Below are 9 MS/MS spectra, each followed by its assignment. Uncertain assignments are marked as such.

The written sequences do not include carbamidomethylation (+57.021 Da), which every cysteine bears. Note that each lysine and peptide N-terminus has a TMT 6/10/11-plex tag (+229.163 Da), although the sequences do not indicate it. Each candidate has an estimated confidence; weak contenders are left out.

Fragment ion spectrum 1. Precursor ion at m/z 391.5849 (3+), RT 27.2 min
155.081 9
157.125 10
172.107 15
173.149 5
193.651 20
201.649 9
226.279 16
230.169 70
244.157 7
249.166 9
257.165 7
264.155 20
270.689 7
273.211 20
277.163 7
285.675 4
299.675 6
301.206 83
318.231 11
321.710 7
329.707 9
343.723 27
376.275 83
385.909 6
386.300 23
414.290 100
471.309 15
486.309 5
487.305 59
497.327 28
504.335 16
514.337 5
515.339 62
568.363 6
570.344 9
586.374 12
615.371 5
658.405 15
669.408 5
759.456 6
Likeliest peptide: LATAT(-h2o)GAK 85%; or another sequence or form 15%
Cleavages seen: 5 of 7 | Residues the ladder does not order: L1-A2, G6-A7
Annotated peaks: 155.08: internal-AT(-h2o), 230.17: intact tag, 244.16: y3-NH3++, 285.68: y4-NH3++, 329.71: y5++, 376.28: y1, 385.91: precursor-NH3+++, 386.30: a2, 414.29: b2, 487.31: y3-NH3, 497.33: b3-H2O, 504.34: y3, 515.34: b3, 568.36: b4-H2O, 570.34: y4-NH3, 586.37: b4, 658.41: y5, 669.41: b5, 759.46: y6

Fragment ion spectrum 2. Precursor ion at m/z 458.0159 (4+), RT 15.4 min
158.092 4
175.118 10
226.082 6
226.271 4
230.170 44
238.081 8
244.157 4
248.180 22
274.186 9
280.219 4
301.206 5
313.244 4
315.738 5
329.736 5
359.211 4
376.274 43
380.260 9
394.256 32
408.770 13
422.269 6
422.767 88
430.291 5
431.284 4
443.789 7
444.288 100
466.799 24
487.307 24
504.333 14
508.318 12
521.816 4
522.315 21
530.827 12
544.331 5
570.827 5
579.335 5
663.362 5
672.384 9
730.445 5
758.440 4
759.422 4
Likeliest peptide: KAEGAQNQ(-nh3)GQK 40%; or KAEGAQN(-nh3)QGQK 25%; or another sequence or form 35%
Annotated peaks, assuming the first: 226.08: internal-NQ(-nh3), 230.17: intact tag, 244.16: y2-NH3++, 329.74: b2++, 376.27: y1, 394.26: b3++, 422.77: b4++, 487.31: y2-NH3, 504.33: y2, 522.32: b6++, 544.33: y3-NH3, 570.83: b7-NH3++, 579.34: b7++, 663.36: b9++, 672.38: y4

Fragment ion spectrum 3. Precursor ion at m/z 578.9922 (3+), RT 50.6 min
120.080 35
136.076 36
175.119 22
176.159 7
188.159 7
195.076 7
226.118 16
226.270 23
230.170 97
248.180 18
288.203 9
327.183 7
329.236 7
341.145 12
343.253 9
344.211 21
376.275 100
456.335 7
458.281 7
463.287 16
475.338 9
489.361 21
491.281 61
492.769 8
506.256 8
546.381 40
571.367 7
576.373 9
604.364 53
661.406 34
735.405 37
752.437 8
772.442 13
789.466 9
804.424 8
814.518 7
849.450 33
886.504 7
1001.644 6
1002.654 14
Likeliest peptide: NFLMNPQN(deam)GLK 99%
Cleavages seen: 10 of 10 | Residues the ladder does not order: none
Annotated peaks: 120.08: imm. F, 226.12: internal-PQ, 230.17: intact tag, 341.15: internal-PQN(deam), 344.21: b1, 376.28: y1, 463.29: a2, 489.36: y2, 491.28: b2, 546.38: y3, 576.37: a3, 604.36: b3, 661.41: y4, 735.41: b4, 772.44: y5-NH3, 789.47: y5, 849.45: b5

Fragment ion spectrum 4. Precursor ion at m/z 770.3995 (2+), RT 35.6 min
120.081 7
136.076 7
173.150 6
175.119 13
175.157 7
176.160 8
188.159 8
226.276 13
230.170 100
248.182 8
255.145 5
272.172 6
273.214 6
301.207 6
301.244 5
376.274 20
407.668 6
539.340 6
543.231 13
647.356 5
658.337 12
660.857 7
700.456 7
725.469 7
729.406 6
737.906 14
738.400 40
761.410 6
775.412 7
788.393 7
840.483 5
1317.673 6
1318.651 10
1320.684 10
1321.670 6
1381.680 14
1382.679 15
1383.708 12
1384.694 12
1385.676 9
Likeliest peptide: HCGDDIAGLVPR isolated at M+1 80%; or another sequence or form 20%
Annotated peaks: 175.12: y1, 230.17: intact tag, 255.15: y2-NH3, 272.17: y2, 725.47: y7, 840.48: y8

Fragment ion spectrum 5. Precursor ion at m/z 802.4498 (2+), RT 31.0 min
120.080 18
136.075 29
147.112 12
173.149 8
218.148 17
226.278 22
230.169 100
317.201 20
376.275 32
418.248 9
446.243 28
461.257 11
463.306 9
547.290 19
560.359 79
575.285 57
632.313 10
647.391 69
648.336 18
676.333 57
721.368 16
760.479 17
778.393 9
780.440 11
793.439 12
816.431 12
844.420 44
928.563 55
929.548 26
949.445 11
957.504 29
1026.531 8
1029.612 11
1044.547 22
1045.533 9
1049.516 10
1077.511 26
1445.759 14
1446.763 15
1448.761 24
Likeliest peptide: SEETPAISPSK 99%
Cleavages seen: 9 of 10 | Peptide ends: one end was not made by the enzyme | Residues the ladder does not order: P5-A6
Annotated peaks: 230.17: intact tag, 317.20: b1, 376.28: y1, 418.25: a2, 446.24: b2, 463.31: y2, 547.29: a3, 560.36: y3, 575.29: b3, 647.39: y4, 648.34: a4, 676.33: b4, 760.48: y5, 793.44: precursor-H2O++, 816.43: a6, 844.42: b6, 928.56: y7, 957.50: b7, 1026.53: b8-H2O, 1029.61: y8, 1044.55: b8

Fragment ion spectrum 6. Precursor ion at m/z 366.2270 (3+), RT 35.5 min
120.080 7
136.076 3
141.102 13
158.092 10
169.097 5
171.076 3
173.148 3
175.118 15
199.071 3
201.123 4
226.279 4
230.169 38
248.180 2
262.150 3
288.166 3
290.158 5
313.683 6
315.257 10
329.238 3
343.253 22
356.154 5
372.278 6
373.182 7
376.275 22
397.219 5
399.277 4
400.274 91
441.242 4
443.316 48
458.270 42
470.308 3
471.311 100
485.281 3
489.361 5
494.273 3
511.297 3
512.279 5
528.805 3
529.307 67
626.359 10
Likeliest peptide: LGAPALT(-h2o)SR 80%; or LGAPALTS(-h2o)R 5%
Annotated peaks, assuming the first: 141.10: internal-AP-CO, 158.09: y1-NH3, 169.10: internal-AP, 171.08: internal-T(-h2o)S, 175.12: y1, 230.17: intact tag, 262.15: y2, 313.68: y6++, 315.26: a1, 343.25: b1, 372.28: a2, 400.27: b2, 441.24: y4-NH3, 443.32: a3, 458.27: y4, 471.31: b3, 511.30: y5-H2O, 512.28: y5-NH3, 529.31: y5, 626.36: y6

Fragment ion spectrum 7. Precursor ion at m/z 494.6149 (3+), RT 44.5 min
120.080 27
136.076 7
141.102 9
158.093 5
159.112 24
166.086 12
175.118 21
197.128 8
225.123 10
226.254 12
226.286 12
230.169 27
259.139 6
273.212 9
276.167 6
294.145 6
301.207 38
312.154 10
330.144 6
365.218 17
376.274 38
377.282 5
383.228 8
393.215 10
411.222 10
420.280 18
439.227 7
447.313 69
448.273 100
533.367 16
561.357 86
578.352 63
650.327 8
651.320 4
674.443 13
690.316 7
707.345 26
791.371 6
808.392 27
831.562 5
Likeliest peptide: AFIITGQT(-h2o)YTR 85%; or another sequence or form 15%
Cleavages seen: 9 of 10 | Residues the ladder does not order: Q7-T8
Annotated peaks: 120.08: imm. F, 136.08: imm. Y, 158.09: y1-NH3, 175.12: y1, 230.17: intact tag, 259.14: y2-NH3, 273.21: a1, 276.17: y2, 301.21: b1, 420.28: a2, 439.23: y3, 448.27: b2, 533.37: a3, 561.36: b3, 650.33: y5, 674.44: b4, 690.32: y6-NH3, 707.35: y6, 791.37: y7-NH3, 808.39: y7

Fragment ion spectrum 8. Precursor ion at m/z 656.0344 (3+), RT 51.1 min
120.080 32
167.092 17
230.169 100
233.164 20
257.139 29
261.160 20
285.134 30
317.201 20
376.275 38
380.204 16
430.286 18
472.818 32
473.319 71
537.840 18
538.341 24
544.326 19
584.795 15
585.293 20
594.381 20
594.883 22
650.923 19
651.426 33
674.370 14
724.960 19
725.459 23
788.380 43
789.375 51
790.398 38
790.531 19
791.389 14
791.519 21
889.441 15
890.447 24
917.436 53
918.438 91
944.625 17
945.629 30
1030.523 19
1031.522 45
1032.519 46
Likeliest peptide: LEQN(deam)TCSVITTLK 30%; or another sequence or form 70%
Annotated peaks: 230.17: intact tag, 376.28: y1

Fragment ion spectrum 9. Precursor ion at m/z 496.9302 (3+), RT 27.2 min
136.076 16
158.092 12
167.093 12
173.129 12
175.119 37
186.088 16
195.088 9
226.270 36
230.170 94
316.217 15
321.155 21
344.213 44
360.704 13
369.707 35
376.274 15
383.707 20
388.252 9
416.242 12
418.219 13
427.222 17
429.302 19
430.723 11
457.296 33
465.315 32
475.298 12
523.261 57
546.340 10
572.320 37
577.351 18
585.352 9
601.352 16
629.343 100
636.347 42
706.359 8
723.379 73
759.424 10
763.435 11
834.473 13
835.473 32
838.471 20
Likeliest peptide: NLN(deam)GHSIGQYR 99%
Cleavages seen: 8 of 10 | Residues the ladder does not order: G8-Y10
Annotated peaks: 136.08: imm. Y, 158.09: y1-NH3, 167.09: internal-GH-CO, 175.12: y1, 186.09: internal-GQ, 195.09: internal-GH, 230.17: intact tag, 316.22: a1, 321.16: y2-NH3, 344.21: b1, 383.71: b5++, 418.22: b6-H2O++, 427.22: b6++, 429.30: a2, 430.72: y7++, 457.30: b2, 523.26: y4, 572.32: b3, 601.35: a4, 629.34: b4, 636.35: y5, 706.36: y6-NH3, 723.38: y6

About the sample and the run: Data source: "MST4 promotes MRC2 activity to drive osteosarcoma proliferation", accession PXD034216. Sample species: Homo sapiens. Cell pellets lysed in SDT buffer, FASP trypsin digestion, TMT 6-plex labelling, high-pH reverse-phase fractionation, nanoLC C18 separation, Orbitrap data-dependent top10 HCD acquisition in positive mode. Sample conditions: strain: SaOS-2; material: osteosarcoma cells; tmt mix: MST4 overexpression and empty vector control, three replicates each. Protease for the digest: trypsin. Run on Orbitrap Fusion, fragmented with HCD.